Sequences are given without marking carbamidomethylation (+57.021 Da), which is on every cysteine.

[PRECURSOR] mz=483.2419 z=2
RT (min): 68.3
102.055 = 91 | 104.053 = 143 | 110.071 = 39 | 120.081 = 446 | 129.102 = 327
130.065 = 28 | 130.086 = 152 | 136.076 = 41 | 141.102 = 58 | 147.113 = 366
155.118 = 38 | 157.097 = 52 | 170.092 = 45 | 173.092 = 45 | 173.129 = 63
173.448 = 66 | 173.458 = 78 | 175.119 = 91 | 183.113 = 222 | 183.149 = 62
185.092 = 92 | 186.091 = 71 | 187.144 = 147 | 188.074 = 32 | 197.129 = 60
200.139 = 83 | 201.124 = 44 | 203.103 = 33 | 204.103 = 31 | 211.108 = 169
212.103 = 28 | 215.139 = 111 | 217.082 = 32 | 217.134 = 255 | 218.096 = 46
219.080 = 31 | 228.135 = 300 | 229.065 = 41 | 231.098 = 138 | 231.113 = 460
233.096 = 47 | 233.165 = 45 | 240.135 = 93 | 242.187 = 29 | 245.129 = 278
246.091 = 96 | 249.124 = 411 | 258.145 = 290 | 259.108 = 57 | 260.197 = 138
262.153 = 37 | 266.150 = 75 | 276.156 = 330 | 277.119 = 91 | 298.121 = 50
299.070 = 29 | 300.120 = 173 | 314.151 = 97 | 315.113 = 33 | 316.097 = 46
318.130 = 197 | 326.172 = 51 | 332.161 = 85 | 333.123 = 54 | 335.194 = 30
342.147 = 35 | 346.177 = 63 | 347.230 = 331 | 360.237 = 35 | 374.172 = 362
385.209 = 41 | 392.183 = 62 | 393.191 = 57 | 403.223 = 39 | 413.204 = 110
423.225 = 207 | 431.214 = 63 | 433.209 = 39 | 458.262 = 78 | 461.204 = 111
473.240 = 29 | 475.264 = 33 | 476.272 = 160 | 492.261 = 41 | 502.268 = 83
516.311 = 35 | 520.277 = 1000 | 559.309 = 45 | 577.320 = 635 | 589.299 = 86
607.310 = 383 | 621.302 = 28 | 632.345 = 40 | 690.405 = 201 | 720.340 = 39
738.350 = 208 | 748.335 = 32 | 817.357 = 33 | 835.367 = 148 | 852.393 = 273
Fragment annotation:
  147.11 y1 +K
  276.16 y2 +E
  423.23 y3 +F
  520.28 y4 +P
  607.31 y5 +S
  738.35 y6 +M
  852.39 y7 +N
  228.14 b2 +IN
  129.10 y1-H2O
  130.09 y1-NH3
  258.15 y2-H2O
  502.27 y4-H2O
  589.30 y5-H2O
  720.34 y6-H2O
  835.37 y7-NH3
  211.11 b2-NH3
  342.15 b3-NH3
  200.14 a2
  314.15 int SPF-H2O
  315.11 int NMS-H2O
  332.16 int SPF
  333.12 int NMS
  374.17 int PFE
  461.20 int SPFE
  102.06 imm E
  104.05 imm M
  120.08 imm F
Likeliest peptide: INMSPFEK
Estimated probability: 0.99
PTMs: none
Elemental formula: C43H68N10O13S
Calculated monoisotopic mass: 964.4688 Da
Precursor error: +0.5 ppm
Explained intensity: 47%
Bond coverage: 7 of 7
Protein: Anaerobic ribonucleoside-triphosphate reductase (nrdD, D5RA83)
Order not fixed by the main ion series: none
Probable co-eluting peptide: EFITESLK [z=2] - y2 260.20, b2 277.12, y3 347.23, y4 476.27, y5 577.32, y6 690.41

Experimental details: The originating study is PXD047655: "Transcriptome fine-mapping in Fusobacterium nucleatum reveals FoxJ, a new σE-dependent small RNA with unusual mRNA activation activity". The analysed material came from Fusobacterium nucleatum subsp. nucleatum ATCC 23726. The sample: strain: ATCC 23726; material: cells; genome: NZ_CP028109.1. Proteins were subjected to digestion with trypsin. Instrument: Orbitrap Fusion, HCD.